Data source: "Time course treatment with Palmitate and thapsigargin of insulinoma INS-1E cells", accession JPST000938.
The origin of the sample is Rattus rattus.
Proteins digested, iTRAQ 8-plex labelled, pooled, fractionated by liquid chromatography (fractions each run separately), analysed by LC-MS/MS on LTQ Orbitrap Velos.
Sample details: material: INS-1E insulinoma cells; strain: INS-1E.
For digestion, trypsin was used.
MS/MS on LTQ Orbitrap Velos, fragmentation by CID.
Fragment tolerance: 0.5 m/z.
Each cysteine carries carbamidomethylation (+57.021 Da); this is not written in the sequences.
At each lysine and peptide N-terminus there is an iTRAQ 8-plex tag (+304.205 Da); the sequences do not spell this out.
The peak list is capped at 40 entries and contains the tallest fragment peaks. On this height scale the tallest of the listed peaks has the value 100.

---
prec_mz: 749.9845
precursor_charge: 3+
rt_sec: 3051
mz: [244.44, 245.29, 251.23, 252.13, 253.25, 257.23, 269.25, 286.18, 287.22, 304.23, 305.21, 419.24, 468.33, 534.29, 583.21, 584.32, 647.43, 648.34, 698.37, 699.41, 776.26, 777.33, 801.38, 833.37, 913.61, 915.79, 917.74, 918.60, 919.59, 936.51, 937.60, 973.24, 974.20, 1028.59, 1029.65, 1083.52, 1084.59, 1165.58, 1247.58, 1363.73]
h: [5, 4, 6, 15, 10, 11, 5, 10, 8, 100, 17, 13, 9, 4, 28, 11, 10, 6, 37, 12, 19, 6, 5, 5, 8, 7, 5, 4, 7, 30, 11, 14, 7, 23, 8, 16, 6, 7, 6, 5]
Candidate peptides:
1) YDDSQDHFCELDDER: confident, 99%
Modified residues: only the fixed ones
Monoisotopic mass: 2246.9329 Da
Error: -0.6 ppm
Matched intensity: 72%
Cleavages seen: 10 of 14
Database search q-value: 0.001
Precursor neutral mass: 2246.932 Da
Residues the ladder does not order: S4-Q5, D6-H7, C9-E10, E14-R15
Marked peaks: y2 = 304.23, b3 = 698.37, y7 = 936.51, b7++ or b2 = 583.21, b6 or b14-H2O++ = 1028.59, y6 or y12++ = 776.26, y8 = 1083.52, b13++ = 973.24, y3 = 419.24, b3 isotope = 699.41, y7 isotope = 937.60, y5 = 647.43, y2-H2O = 286.18, b1 = 468.33, b5 = 913.61, b7 = 1165.58, b12++ = 915.79, y8 isotope = 1084.59, b10++ = 801.38, y13++ = 833.37, y4 = 534.29